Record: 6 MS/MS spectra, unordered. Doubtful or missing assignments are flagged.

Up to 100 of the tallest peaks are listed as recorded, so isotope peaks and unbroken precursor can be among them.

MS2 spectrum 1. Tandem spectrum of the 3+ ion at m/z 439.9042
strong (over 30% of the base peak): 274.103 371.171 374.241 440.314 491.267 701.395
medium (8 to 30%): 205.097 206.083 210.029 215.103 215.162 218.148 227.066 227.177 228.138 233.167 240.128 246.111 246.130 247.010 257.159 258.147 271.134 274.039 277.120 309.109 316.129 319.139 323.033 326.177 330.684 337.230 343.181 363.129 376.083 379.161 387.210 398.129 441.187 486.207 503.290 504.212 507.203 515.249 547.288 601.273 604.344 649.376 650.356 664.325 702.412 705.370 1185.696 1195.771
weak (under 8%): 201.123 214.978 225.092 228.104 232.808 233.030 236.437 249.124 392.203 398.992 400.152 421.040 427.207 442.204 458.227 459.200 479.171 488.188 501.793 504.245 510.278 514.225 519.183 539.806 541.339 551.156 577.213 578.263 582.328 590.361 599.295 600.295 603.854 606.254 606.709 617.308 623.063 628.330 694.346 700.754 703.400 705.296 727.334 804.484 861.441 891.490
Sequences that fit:
* QGFGNLPIC[+57.0215]IAK (confidence 0.90)
Peak identities:
| m/z | ion |
|---|---|
| 201.123 | y2-NH3 |
| 218.148 | y2 |
| 246.130 | y4^2 |
| 316.129 | b3-NH3 |
| 486.207 | b5-H2O |
| 491.267 | y4 |
| 504.212 | b5 |
| 599.295 | b6-H2O |
| 604.344 | y5 |
| 617.308 | b6 |
| 701.395 | y6 |

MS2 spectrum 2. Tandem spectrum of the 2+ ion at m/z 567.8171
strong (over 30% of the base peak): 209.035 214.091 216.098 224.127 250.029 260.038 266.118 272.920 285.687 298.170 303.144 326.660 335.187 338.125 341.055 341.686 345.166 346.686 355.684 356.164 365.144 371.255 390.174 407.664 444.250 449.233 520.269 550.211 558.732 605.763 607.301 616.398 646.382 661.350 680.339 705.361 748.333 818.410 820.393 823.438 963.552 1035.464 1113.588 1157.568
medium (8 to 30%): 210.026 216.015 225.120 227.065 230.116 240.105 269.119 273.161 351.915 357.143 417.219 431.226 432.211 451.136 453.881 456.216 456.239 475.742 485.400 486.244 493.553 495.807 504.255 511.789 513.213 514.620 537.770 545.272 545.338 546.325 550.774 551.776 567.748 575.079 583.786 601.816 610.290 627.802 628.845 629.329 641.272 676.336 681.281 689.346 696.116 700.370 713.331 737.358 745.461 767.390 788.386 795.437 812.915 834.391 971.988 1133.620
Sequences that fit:
* GNAFVTLKER (confidence 0.90)
Peak identities:
| m/z | ion |
|---|---|
| 390.174 | b4 |
| 545.338 | y4 |
| 646.382 | y5 |
| 745.461 | y6 |
| 963.552 | y8 |

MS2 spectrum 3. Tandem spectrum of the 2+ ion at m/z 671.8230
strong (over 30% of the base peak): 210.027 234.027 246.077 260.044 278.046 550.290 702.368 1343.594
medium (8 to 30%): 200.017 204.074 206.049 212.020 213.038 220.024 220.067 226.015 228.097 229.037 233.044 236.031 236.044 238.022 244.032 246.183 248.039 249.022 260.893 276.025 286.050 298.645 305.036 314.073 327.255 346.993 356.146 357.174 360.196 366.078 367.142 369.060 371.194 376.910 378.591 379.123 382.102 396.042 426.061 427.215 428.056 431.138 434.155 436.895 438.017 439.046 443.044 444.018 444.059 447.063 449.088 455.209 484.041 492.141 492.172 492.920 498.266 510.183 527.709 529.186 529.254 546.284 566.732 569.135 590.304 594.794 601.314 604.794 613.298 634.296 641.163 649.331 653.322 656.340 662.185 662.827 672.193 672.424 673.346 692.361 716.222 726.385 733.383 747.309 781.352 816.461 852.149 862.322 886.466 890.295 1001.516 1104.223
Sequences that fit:
* EDPDALTPEEVK (confidence 0.90)
Peak identities:
| m/z | ion |
|---|---|
| 246.183 | y2 |
| 510.183 | b5-H2O |
| 601.314 | y5 |
| 662.827 | precursor-H2O^2 |
| 702.368 | y6 |
| 1001.516 | y9 |

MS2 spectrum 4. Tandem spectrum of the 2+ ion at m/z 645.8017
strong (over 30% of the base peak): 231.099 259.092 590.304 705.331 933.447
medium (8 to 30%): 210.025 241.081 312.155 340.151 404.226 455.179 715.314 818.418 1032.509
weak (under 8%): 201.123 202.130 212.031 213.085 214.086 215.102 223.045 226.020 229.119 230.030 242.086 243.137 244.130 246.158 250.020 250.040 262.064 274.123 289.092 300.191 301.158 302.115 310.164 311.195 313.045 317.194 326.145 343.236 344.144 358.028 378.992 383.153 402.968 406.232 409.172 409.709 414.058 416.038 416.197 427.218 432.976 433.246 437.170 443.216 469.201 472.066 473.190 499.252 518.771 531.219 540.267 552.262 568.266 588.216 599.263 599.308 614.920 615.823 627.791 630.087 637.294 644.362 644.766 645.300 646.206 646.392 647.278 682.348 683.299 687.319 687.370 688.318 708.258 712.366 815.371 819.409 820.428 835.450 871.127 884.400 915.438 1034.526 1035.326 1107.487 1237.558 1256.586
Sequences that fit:
* EEVDIDWSAAR (confidence 0.99)
Peak identities:
| m/z | ion |
|---|---|
| 201.123 | int. EV-CO |
| 215.102 | int. VD |
| 229.119 | int. EV |
| 231.099 | a2 |
| 241.081 | b2-H2O |
| 242.086 | b2-H2O 13C |
| 246.158 | y2 |
| 259.092 | b2 |
| 302.115 | int. DW |
| 317.194 | y3 |
| 340.151 | b3-H2O |
| 344.144 | int. EVD |
| 404.226 | y4 |
| 409.709 | y7^2 |
| 416.197 | int. WSAA |
| 443.216 | int. VDID |
| 455.179 | b4-H2O |
| 473.190 | b4 |
| 568.266 | b5-H2O |
| 590.304 | y5 |
| 637.294 | precursor-NH3^2 |
| 683.299 | b6-H2O |
| 687.319 | y6-H2O |
| 688.318 | y6-NH3 |
| 705.331 | y6 |
| 818.418 | y7 |
| 915.438 | y8-H2O |
| 933.447 | y8 |
| 1032.509 | y9 |

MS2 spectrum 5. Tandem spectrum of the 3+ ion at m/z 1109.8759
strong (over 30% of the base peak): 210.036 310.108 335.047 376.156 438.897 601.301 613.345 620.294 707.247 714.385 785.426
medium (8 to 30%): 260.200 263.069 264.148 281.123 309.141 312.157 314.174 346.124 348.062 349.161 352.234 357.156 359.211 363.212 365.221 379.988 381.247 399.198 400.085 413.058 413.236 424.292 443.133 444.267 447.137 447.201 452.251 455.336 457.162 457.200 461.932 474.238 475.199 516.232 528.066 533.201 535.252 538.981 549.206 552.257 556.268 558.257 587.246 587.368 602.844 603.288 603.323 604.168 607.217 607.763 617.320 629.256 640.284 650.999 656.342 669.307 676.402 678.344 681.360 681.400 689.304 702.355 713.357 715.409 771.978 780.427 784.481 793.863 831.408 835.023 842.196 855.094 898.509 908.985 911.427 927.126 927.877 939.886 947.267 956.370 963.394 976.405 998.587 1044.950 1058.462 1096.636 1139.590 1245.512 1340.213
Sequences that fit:
* M[+15.9949]DLPFSPEVNVYDTEDTYVVVLALPGANSR (confidence 0.60)
Peak identities:
| m/z | ion |
|---|---|
| 263.069 | b2 |
| 312.157 | b3-CH4SO |
| 376.156 | b3 |
| 601.301 | y6 |
| 689.304 | b6-H2O |
| 714.385 | y7 |
| 785.426 | y8 |
| 898.509 | y9 |
| 1096.636 | y11 |

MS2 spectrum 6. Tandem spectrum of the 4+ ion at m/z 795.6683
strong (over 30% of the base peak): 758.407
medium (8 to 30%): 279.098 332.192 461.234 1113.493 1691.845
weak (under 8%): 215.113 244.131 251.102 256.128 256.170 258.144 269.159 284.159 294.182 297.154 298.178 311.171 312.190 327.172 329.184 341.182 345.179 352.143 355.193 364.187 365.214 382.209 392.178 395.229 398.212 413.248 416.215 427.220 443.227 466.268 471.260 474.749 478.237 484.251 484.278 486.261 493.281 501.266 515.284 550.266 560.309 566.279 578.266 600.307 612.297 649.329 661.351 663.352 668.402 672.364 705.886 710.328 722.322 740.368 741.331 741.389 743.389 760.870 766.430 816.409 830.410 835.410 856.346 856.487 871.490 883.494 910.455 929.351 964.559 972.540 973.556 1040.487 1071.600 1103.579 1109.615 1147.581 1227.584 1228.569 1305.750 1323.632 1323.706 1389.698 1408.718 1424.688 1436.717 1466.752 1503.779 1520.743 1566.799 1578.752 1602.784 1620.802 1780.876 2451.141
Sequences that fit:
* YDIWYDKEIPITTAALGGTVTIPTVEGQK (confidence 0.99)
Peak identities:
| m/z | ion |
|---|---|
| 244.131 | int. DK |
| 251.102 | a2 |
| 258.144 | y2-NH3 |
| 279.098 | b2 |
| 294.182 | int. PIT-H2O |
| 298.178 | int. PTV |
| 312.190 | int. PIT |
| 329.184 | int. LGGT |
| 332.192 | y3 |
| 345.179 | int. TTAA |
| 364.187 | a3 |
| 392.178 | b3 |
| 427.220 | int. PTVE |
| 443.227 | y4-H2O |
| 461.234 | y4 |
| 484.278 | int. PITTA |
| 550.266 | a4 |
| 560.309 | y5 |
| 578.266 | b4 |
| 612.297 | int. PTVEGQ |
| 661.351 | y6 |
| 741.331 | b5 |
| 741.389 | y7-NH3 |
| 758.407 | y7 |
| 760.870 | b12-NH3^2 |
| 856.346 | b6 |
| 871.490 | y8 |
| 972.540 | y9 |
| 1071.600 | y10 |
| 1113.493 | b8 |
| 1323.632 | b10 |
| 1408.718 | a11 |
| 1436.717 | b11 |
| 1520.743 | b12-NH3 |
| 1620.802 | b13-H2O |
| 1691.845 | b14-H2O |
| 1780.876 | b15 |

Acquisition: The sample under study is from Saccharomyces cerevisiae. The protease used was trypsin. Instrument of acquisition: impact II. Peaks come from MaxQuant's processed lists, in which most multiply charged fragments are given as 1+.